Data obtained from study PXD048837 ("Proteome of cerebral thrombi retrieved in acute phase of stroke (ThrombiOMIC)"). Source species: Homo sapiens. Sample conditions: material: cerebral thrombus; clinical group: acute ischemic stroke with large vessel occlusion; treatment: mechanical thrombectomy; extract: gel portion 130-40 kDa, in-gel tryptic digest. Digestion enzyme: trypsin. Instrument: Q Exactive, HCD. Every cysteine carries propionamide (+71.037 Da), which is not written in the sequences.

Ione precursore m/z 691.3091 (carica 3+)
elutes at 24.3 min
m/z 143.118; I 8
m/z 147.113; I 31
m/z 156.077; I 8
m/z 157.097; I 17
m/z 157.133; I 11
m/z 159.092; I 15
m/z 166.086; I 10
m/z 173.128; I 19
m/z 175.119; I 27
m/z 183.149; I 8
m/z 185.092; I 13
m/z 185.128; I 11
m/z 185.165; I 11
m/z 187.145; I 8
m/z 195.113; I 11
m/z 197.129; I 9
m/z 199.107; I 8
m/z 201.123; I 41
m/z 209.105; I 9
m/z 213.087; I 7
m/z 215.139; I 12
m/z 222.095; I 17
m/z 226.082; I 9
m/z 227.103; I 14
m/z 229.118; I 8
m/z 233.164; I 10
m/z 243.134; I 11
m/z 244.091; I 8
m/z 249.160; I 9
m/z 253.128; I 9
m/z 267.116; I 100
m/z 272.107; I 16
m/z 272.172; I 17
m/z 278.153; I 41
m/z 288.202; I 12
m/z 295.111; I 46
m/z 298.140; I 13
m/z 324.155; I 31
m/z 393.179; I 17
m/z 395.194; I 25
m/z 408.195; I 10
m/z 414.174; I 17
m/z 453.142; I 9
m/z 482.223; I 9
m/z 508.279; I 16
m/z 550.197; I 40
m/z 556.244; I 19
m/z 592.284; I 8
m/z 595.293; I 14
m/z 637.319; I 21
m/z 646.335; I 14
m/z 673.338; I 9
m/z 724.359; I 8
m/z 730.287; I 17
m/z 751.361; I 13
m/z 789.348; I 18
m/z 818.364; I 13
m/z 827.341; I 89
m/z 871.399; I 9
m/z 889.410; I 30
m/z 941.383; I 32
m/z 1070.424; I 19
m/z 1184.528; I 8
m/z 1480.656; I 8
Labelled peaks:
ion	m/z
y1	147.11
internal SP-CO	157.10
internal AL-CO	157.13
internal IS-CO	173.13
internal SP	185.09
internal AL	185.13
internal PP	195.11
internal PE-CO	199.11
internal IS	201.12
internal LE-CO	215.14
internal EN-H2O	226.08
internal PE	227.10
internal LE	243.13
internal EN	244.09
a2	267.12
internal PC	272.11
y2	278.15
b2	295.11
internal PEA	298.14
internal PPE	324.16
y3	393.18
internal PPEA	395.19
b3	408.20
y6++	414.17
internal CYD	453.14
internal PPEAL	508.28
internal PCYD	550.20
y4	556.24
b5	592.28
internal PPEALE	637.32
y5	730.29
y13++	789.35
b7	818.36
y6	827.34
b8-H2O	871.40
b8	889.41
y7	941.38
y8	1070.42
y12	1480.66
Sequence: MYISPPEALENPCYDMK - secure
Mods: only the fixed ones; Elemental formula: C91H138N20O29S3; Calculated monoisotopic mass: 2070.9101 Da; Error: -2.2 ppm; Matched intensity: 76%; Cleavages seen: 14 of 16; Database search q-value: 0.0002; Source protein: Integrin beta-3 (ITGB3, P05106); Species: Homo sapiens; Measured neutral mass: 2070.905 Da; Cleavage: one end was not made by the enzyme; Stretches of unproven order: M1-Y2, P6-E7